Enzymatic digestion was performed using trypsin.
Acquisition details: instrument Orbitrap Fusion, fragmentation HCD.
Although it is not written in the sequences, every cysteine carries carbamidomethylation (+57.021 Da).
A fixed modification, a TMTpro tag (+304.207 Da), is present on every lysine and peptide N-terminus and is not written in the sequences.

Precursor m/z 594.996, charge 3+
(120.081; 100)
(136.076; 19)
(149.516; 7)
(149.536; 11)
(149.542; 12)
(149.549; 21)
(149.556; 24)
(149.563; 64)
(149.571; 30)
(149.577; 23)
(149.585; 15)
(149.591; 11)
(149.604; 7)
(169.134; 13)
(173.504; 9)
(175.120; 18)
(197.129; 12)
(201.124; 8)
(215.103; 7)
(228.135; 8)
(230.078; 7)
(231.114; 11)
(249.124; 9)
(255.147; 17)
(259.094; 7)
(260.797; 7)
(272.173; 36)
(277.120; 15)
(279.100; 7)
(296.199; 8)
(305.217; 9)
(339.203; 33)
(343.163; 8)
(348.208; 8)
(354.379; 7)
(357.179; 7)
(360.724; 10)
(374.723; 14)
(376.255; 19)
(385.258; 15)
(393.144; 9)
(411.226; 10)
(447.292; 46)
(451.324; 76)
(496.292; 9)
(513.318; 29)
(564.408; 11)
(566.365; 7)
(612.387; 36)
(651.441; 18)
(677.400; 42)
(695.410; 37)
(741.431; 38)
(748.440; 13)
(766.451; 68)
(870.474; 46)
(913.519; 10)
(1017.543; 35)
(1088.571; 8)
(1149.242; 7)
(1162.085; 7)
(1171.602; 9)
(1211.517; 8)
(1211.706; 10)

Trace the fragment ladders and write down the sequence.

The 3+ precursor ion, m/z 594.996, has neutral mass 1781.966 Da.

Here is the y series, read from the C-terminus and starting from water plus a proton (19.018):
y1 175.120: +156.102 = R
y2 272.173: +97.053 = P
y3 385.258: +113.085 = L/I
y4 513.318: +128.060 = Q
y5 612.387: +99.069 = V
y6 741.431: +129.044 = E
y7 870.474: +129.043 = E
y8 1017.543: +147.069 = F
Last y -> MH+ (whole peptide): 765.43 = a stretch that the mass alone does not identify

The b series goes from the N-terminus, and its starting value is a proton (1.007):
b1 376.255: +375.248 = A with the terminal +304.21
b2 447.292: +71.037 = A
b4 695.410: +248.118 = a mass that would fit F + T
b5 766.451: +71.041 = A
b6 913.519: +147.068 = F
b8 1171.602: +258.083 = tentatively E + E

These steps get as far as AA[248.118 Da]AFEEVQLPR, leaving the gaps open. L stands for leucine or isoleucine, which have the same mass.

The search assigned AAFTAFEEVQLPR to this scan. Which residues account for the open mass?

FT weighs 248.116, for the gap of 248.118.
Peptide mass: 1781.964 Da (calculated).

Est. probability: 99%
Labelled peaks: 120.08 (Imm-F) | 766.45 (b5) | 870.47 (y7) | 447.29 (b2) | 677.40 (b4-H2O) | 741.43 (y6) | 695.41 (b4) | 612.39 (y5) | 272.17 (y2) | 1017.54 (y8) | 339.20 (internal QLP) | 513.32 (y4) | 376.26 (b1) | 175.12 (y1) | 255.15 (y2-NH3) | 385.26 (y3) | 277.12 (internal FE) | 748.44 (b5-H2O) | 231.11 (internal FT-H2O) | 913.52 (b6) | 249.12 (internal FT) | 305.22 (tag ion) | 1171.60 (b8) | 496.29 (y4-NH3) | 228.14 (internal VQ) | 259.09 (internal EE) | 566.37 (a3) | 357.18 (internal EVQ)